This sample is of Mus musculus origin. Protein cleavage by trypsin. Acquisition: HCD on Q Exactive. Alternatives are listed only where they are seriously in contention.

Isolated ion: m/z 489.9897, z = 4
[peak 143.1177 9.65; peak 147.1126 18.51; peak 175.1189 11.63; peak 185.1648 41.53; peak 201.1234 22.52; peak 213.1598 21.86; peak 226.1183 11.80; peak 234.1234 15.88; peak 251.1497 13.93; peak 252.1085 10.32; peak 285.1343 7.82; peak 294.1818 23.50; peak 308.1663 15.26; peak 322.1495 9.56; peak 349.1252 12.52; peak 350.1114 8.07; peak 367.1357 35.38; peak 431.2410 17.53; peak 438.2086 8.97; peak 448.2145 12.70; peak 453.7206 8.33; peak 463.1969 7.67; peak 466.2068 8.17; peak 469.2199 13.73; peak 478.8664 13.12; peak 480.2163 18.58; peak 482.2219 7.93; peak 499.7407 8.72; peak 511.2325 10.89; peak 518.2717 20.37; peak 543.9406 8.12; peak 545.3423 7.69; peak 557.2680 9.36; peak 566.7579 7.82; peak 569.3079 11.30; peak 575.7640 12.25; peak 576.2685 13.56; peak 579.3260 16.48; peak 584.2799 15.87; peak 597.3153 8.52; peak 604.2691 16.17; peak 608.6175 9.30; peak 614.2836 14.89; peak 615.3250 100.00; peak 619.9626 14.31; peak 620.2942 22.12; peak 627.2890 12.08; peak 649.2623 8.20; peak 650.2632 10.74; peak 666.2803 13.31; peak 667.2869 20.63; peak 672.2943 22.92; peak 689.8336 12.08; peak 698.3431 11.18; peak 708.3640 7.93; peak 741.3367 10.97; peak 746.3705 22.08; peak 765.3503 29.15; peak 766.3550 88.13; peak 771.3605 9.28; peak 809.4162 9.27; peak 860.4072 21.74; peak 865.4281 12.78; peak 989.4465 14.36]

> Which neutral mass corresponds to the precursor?
The expression (m/z − 1.00728) × 4 evaluates to 1955.930 Da.

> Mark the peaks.
147.1126 = y1, 294.1818 = y2, 308.1663 = y5^2, 322.1495 = internal-PSH, 367.1357 = internal-DNH, 431.2410 = y3, 438.2086 = a4, 448.2145 = b11^3, 466.2068 = b4, 469.2199 = internal-PSHF, 518.2717 = y4, 597.3153 = y5-H2O, 615.3250 = y5, 619.9626 = y15^3, 620.2942 = y15^3 M+1, 689.8336 = y11^2, 746.3705 = y6, 860.4072 = y7, 989.4465 = y8

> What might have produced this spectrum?
- VDNHLFNKENMPSHFK | almost certain, 99%

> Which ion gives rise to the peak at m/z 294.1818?
The ion at m/z 294.1818 is y2, corresponding to the last 2 residues (FK), charge 1+.

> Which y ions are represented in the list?
y1, y2, y3, y4, y5, y6, y7, y8, y11 and y15.